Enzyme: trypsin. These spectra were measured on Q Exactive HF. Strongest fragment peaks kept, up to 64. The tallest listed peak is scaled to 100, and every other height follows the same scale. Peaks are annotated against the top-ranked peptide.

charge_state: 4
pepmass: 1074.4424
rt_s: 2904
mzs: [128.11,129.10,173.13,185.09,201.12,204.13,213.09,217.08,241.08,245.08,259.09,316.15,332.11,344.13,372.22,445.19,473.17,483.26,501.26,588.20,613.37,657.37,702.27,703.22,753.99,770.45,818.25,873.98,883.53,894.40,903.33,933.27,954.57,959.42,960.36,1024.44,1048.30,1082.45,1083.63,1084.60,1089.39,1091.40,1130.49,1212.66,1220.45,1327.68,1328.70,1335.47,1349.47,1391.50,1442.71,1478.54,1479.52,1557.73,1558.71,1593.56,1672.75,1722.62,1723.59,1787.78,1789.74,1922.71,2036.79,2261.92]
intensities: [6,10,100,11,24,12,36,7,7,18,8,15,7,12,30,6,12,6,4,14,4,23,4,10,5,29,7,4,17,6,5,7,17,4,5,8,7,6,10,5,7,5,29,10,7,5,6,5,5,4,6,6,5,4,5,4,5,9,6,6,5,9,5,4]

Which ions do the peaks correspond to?
- y2, 204.13
- y4, 372.22
- y5, 501.26
- y6, 657.37
- y7, 770.45
- y8, 883.53
- y9, 954.57
- y10, 1083.63
- y11, 1212.66
- y12, 1327.68
- y13, 1442.71
- y14, 1557.73
- y15, 1672.75
- y16, 1787.78
- y16++, 894.40
- y18++, 1024.44
- y20++, 1130.49
- y20+++, 753.99
- b2, 201.12
- b3, 316.15
- b4, 445.19
- b17, 1922.71
- y1-H2O, 129.10
- y5-H2O, 483.26
- b13-NH3++, 702.27
- a2, 173.13
- PD-CO internal, 185.09
- PD internal, 213.09
- ES internal, 217.08
- EE-H2O internal, 241.08
- DE internal, 245.08
- EE internal, 259.09
- DES internal, 332.11
- PDM internal, 344.13
- PDME internal, 473.17
- PDMED internal, 588.20
- PDMEDD internal, 703.22

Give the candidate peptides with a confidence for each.
1. TVDESGNMGEREDDEEEIPDMEDDDDDEEAIIREPAGK (0.99)

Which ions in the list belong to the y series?
y2, y4, y5, y6, y7, y8, y9, y10, y11, y12, y13, y14, y15, y16, y18 and y20.